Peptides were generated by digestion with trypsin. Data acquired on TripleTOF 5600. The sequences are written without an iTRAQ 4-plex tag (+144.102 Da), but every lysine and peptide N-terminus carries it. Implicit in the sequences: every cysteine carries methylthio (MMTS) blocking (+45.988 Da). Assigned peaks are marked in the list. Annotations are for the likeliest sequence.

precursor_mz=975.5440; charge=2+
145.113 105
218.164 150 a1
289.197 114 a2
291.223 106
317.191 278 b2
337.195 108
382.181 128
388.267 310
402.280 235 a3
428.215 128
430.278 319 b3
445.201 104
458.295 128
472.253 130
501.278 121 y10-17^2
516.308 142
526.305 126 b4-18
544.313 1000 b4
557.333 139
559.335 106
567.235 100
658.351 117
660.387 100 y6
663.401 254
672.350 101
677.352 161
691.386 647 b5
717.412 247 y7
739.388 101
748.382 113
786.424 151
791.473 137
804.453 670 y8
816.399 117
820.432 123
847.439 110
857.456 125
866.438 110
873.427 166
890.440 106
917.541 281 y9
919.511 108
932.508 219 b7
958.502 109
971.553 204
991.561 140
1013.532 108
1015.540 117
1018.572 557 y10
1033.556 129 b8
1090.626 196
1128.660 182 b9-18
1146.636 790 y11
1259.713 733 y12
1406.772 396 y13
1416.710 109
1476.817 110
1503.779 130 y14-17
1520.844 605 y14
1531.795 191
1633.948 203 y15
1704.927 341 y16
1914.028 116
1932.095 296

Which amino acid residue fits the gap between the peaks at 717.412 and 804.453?
A difference of 87.041 is observed; it matches serine (S), residue mass 87.032.

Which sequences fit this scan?
TALNFLQTLSGTATLVR (near certain)